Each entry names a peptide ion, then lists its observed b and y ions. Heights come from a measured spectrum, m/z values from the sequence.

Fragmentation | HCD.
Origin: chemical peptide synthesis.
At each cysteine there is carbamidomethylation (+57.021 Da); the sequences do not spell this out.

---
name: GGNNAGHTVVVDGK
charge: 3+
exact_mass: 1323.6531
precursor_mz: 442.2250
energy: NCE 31
peaks:
- [115.0502, 28, "b2"]
- [147.1128, 15, "y1"]
- [204.1343, 100, "y2"]
- [209.6185, 4, "y4²⁺"]
- [229.0931, 15, "b3"]
- [259.1526, 4, "y5²⁺"]
- [319.1612, 40, "y3"]
- [343.1360, 2, "b4"]
- [414.1732, 2, "b5"]
- [418.2296, 46, "y4"]
- [427.7402, 14, "y8²⁺"]
- [456.2509, 20, "y9²⁺"]
- [491.7694, 21, "y10²⁺"]
- [517.2980, 46, "y5"]
- [548.7909, 18, "y11²⁺"]
- [605.8124, 10, "y12²⁺"]
- [616.3665, 16, "y6"]
- [717.4141, 28, "y7"]
- [808.3696, 2, "b9"]
- [854.4730, 4, "y8"]
- [911.4945, 7, "y9"]
- [982.5316, 2, "y10"]

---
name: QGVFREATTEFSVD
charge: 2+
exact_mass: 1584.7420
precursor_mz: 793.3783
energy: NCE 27
peaks:
- [186.0873, 16, "b2"]
- [233.1132, 100, "y2"]
- [285.1557, 33, "b3"]
- [320.1452, 28, "y3"]
- [467.2137, 28, "y4"]
- [560.2751, 93, "b10²⁺"]
- [633.8093, 27, "b11²⁺"]
- [651.3041, 14, "y11²⁺"]
- [677.3253, 47, "b12²⁺"]
- [788.4050, 30, "b7"]
- [889.4526, 23, "b8"]
- [990.5003, 24, "b9"]
- [1119.5430, 87, "b10"]
- [1266.6113, 40, "b11"]
- [1301.6008, 9, "y11"]
- [1353.6433, 28, "b12"]

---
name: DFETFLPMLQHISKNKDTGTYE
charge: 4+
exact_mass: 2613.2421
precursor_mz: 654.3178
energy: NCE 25
peaks:
- [148.0604, 26, "y1"]
- [263.1026, 34, "b2"]
- [311.1237, 6, "y2"]
- [392.1452, 17, "b3"]
- [493.1929, 8, "b4"]
- [621.3086, 86, "y16³⁺"]
- [628.3119, 2, "y11²⁺"]
- [659.0033, 33, "y17³⁺"]
- [696.8413, 4, "y12²⁺"]
- [708.0261, 14, "y18³⁺"]
- [741.7087, 27, "y19³⁺"]
- [753.3454, 3, "b6"]
- [760.8706, 3, "y13²⁺"]
- [784.7228, 22, "y20³⁺"]
- [817.4127, 11, "y14²⁺"]
- [882.9329, 5, "y15²⁺"]
- [931.4593, 100, "y16²⁺"]
- [988.0013, 16, "y17²⁺"]
- [1061.5355, 9, "y18²⁺"]